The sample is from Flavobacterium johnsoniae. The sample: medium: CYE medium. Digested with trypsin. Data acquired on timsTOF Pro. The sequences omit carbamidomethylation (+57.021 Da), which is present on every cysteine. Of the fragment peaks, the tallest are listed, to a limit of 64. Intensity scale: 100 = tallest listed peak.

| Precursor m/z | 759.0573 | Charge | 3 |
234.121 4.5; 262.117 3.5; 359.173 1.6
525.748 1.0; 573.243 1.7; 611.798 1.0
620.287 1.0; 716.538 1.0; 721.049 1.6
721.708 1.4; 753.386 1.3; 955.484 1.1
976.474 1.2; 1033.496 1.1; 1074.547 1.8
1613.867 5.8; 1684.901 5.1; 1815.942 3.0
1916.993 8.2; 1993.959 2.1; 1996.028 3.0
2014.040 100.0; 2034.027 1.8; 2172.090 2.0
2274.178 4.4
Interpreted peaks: 1613.867 y15+, 1684.901 y16+, 1815.942 y17+, 1916.993 y18+, 2014.040 y19+, 262.117 b2+, 359.173 b3+, 1996.028 y19-H2O+, 573.243 b5-H2O+, 234.121 a2+, 753.386 precursor-NH3+++
Top hit: NFPTMATPSFVANHNLSVVTK, probability 90%
Modified residues: none | Molecular formula: C102H159N27O30S | Theoretical neutral mass: 2274.1467 Da | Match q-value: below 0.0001 | Source protein: Outer membrane cobalamin receptor protein (SAMN05444388_102490, A0A1M5JE59) | Order not shown by the fragments: N1-F2, T7-K21